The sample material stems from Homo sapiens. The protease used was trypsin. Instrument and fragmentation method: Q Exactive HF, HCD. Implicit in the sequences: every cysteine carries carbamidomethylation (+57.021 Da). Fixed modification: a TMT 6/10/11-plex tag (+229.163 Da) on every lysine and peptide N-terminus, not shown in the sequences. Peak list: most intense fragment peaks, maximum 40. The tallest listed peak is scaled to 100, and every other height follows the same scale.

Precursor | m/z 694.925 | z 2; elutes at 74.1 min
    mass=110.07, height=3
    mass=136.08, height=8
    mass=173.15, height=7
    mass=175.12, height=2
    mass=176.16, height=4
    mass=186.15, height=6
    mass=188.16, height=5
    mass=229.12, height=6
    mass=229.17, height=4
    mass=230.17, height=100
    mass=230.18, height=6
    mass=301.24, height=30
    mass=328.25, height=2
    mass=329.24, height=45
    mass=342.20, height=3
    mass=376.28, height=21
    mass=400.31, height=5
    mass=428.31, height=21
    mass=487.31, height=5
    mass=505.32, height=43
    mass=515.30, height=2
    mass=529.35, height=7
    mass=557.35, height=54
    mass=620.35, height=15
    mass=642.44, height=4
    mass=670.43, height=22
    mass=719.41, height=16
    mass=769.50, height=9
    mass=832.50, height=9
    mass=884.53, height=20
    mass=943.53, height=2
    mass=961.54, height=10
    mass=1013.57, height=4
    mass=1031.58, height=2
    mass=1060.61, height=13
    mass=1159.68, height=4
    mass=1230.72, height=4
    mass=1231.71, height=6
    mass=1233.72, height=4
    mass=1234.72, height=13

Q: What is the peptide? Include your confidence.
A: VVEIVDEK (99%)

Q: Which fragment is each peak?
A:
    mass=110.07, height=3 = ?
    mass=136.08, height=8 = ?
    mass=173.15, height=7 = ?
    mass=175.12, height=2 = ?
    mass=176.16, height=4 = ?
    mass=186.15, height=6 = ?
    mass=188.16, height=5 = ?
    mass=229.12, height=6 = internal VE
    mass=229.17, height=4 = ?
    mass=230.17, height=100 = tag ion
    mass=230.18, height=6 = ?
    mass=301.24, height=30 = a1
    mass=328.25, height=2 = ?
    mass=329.24, height=45 = b1
    mass=342.20, height=3 = internal VEI
    mass=376.28, height=21 = y1
    mass=400.31, height=5 = a2
    mass=428.31, height=21 = b2
    mass=487.31, height=5 = y2-H2O
    mass=505.32, height=43 = y2
    mass=515.30, height=2 = ?
    mass=529.35, height=7 = a3
    mass=557.35, height=54 = b3
    mass=620.35, height=15 = y3
    mass=642.44, height=4 = a4
    mass=670.43, height=22 = b4
    mass=719.41, height=16 = y4
    mass=769.50, height=9 = b5
    mass=832.50, height=9 = y5
    mass=884.53, height=20 = b6
    mass=943.53, height=2 = y6-H2O
    mass=961.54, height=10 = y6
    mass=1013.57, height=4 = b7
    mass=1031.58, height=2 = ?
    mass=1060.61, height=13 = y7
    mass=1159.68, height=4 = ?
    mass=1230.72, height=4 = ?
    mass=1231.71, height=6 = ?
    mass=1233.72, height=4 = ?
    mass=1234.72, height=13 = ?

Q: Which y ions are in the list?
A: y1, y2, y3, y4, y5, y6 and y7.